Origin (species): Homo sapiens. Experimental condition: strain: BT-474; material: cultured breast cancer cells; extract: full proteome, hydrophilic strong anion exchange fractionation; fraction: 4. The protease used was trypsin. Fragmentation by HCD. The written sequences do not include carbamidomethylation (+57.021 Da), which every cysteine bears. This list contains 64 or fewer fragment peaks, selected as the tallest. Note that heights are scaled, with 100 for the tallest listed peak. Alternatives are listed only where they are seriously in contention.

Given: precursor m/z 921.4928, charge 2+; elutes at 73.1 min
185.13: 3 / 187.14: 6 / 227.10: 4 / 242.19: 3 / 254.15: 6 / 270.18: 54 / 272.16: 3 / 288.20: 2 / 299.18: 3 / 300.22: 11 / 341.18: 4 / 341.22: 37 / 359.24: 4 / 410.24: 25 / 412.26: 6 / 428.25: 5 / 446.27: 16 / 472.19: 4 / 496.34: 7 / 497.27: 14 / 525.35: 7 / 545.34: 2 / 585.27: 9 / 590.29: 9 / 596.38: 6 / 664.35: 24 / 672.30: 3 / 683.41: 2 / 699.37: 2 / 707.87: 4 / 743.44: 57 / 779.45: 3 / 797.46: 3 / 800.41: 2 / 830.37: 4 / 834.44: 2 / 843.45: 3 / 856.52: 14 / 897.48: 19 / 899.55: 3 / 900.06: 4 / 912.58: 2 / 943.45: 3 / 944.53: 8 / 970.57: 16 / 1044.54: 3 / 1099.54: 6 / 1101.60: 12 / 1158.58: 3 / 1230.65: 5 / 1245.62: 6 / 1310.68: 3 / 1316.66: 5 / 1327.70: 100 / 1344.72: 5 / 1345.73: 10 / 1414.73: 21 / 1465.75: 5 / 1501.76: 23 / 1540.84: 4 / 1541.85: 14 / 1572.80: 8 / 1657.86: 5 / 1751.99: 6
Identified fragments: y12 (1327.70), y7 (743.44), b2 (270.18), b3 (341.22), b4-18 (410.24), y12^2 (664.35), y14 (1501.76), y13 (1414.73), y9 (970.57), y4 (446.27), b5-18 (497.27), y8 (856.52), y10 (1101.60), int PEMNL (585.27), y15 (1572.80), b10 (1099.54), int IAS-18 (254.15), y11 (1230.65), b4 (428.25), int PE (227.10), y13^2 (707.87), y3 (359.24), int PEMN (472.19), y12-17 (1310.68), int IA (185.13), y16^2 (843.45), int IAS (272.16), a2 (242.19), y2 (288.20), y16-18^2 (834.44), y5 (545.34)
Match: [Carbamyl]-IIASSPEMNLPTVSALR, confident
Molecular formula: C79H136N22O26S; Matched intensity: 73%; Protein match: Pyrroline-5-carboxylate reductase 2 (PYCR2, Q96C36); Location: 30-46; Precursor neutral mass: 1840.971 Da